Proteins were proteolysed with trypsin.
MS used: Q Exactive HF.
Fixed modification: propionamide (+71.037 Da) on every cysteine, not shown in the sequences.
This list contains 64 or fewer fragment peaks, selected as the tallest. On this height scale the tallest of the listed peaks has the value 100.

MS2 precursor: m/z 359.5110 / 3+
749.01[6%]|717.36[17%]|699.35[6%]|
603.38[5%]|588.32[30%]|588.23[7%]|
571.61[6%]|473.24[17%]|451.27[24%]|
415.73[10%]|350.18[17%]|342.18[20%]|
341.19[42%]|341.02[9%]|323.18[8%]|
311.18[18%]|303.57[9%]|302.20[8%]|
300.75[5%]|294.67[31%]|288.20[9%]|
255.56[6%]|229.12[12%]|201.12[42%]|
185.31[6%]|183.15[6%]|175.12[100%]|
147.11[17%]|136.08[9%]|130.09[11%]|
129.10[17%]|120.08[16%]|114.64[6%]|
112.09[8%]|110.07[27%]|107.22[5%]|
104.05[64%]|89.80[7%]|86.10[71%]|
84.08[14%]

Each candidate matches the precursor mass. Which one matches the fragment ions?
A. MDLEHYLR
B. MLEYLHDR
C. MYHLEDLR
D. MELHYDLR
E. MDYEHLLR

A; MDLEHYLR. Looking at matched b and y ions, we get 8 for A, 2 for B, 4 for C, 3 for D and 4 for E.

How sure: firm
Ion assignments: 175.12 y1, 86.10 Imm-L/I, 104.05 Imm-M, 201.12 internal DL-CO, 294.67 y4(2+), 588.32 y4, 110.07 Imm-H, 451.27 y3, 717.36 y5, 473.24 y7(2+), 350.18 y5-H2O(2+), 229.12 internal DL, 415.73 y6(2+), 288.20 y2, 136.08 Imm-Y, 112.09 Imm-R-NH3, 699.35 y5-H2O